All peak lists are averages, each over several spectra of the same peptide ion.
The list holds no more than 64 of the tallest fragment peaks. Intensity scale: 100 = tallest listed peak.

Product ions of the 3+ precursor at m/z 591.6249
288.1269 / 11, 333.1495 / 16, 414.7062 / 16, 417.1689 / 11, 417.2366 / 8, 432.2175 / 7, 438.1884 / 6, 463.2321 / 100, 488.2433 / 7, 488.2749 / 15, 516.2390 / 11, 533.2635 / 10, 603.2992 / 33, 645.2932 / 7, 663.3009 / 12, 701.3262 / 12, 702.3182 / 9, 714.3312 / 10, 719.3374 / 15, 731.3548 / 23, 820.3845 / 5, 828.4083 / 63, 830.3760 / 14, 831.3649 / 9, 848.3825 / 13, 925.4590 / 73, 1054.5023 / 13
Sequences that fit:
* GQFVTWEPPQDAIER (prob. 99%)
Modified residues: none
Explained intensity: 94%
Bond coverage: 10 of 14
Annotation: {"463.23": "y8^2+", "925.46": "y8", "828.41": "y7", "603.30": "y5", "731.35": "y6", "333.15": "b3", "414.71": "y7^2+", "719.34": "b6", "488.27": "y4", "830.38": "b7-H2O", "848.38": "b7", "1054.50": "y9", "701.33": "b6-H2O", "516.24": "b5-NH3", "417.17": "int(TWE)", "288.13": "int(TW)", "533.26": "b5", "714.33": "y6-NH3", "702.32": "b6-NH3", "417.24": "y3", "432.22": "b4", "438.19": "int(PPQD)", "820.38": "a7"}

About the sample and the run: Sample from Zea mays. The technique used to fragment the peptides was CID.